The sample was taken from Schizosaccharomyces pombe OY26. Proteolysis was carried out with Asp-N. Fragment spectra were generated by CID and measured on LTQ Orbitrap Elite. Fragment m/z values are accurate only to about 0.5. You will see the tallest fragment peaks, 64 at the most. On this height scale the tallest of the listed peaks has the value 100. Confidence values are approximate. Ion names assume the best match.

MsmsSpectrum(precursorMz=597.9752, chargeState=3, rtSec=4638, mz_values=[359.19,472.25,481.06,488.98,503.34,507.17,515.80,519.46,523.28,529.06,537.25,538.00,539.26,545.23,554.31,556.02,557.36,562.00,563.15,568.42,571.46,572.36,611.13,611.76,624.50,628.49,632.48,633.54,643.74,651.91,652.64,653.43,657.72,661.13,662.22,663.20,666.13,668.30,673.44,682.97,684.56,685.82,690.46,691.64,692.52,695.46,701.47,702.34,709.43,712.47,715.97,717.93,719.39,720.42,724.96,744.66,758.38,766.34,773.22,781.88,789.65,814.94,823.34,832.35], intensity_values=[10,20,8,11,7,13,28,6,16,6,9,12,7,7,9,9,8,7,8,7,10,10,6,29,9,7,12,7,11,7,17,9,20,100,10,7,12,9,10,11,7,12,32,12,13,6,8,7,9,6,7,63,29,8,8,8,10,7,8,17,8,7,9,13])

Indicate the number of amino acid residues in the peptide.
The peptide has 15 residues.

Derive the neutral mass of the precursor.
1790.904 Da, from (m/z − 1.00728) × 3.

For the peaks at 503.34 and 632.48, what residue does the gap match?
The observed gap, 129.14, agrees with the residue mass of glutamate (E), 129.04.

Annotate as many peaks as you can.
y4	503.34
y5	632.48
y6	719.39
y11^2+	661.13
b3	359.19
b4	472.25
b12^2+	709.43
a6	690.46
y8^2+ or b8^2+	481.06
b7 or y7	832.35
y6 isotope	720.42

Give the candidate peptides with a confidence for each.
DDQIVFNKLSEKNLE, 0.99

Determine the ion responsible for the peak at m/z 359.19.
The ion observed at m/z 359.19 is b3. It represents the first 3 residues (DDQ), charge 1+.

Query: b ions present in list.
b3, b4 and b12.

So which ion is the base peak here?
The signal at m/z 661.13 corresponds to y11^2+, namely the last 11 residues (VFNKLSEKNLE), charge 2+.